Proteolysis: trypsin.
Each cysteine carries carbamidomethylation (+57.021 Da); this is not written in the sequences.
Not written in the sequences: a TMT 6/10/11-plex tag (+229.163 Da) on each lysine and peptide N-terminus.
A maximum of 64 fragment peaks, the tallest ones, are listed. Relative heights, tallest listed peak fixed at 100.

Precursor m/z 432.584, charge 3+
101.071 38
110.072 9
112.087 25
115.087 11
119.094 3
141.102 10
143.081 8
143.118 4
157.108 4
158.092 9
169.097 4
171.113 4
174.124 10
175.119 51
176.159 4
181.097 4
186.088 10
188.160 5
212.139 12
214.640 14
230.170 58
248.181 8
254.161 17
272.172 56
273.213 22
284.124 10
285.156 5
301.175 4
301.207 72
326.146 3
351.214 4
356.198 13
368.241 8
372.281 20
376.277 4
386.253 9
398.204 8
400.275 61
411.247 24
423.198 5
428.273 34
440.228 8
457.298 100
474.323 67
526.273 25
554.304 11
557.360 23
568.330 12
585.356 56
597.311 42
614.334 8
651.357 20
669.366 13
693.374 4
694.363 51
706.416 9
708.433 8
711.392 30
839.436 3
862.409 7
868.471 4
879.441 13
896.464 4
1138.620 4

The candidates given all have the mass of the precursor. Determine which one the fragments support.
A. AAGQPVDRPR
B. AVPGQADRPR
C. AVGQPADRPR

Answer: C (AVGQPADRPR). Match counts for b and y ions: 6 for A, 9 for B and 13 for C.

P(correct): 99%
Peaks accounted for:
175.119  y1 +R
272.172  y2 +P
428.273  y3 +R
214.640  y3++
614.334  y5 +AD
711.392  y6 +P
356.198  y6++
896.464  y8 +GQ
301.207  b1 +A
400.275  b2 +V
457.298  b3 +G
585.356  b4 +Q
868.471  b7 +PAD
157.108  y1-H2O
158.092  y1-NH3
254.161  y2-H2O
411.247  y3-NH3
526.273  y4-NH3
597.311  y5-NH3
693.374  y6-H2O
694.363  y6-NH3
879.441  y8-NH3
440.228  y8-NH3++
568.330  b4-NH3
273.213  a1
372.281  a2
557.360  a4
141.102  int(PA-CO)
169.097  int(PA)
186.088  int(GQ)
284.124  int(PAD)
285.156  int(VGQ)
101.071  immonium Q
112.087  immonium R-NH3
230.170  whole tag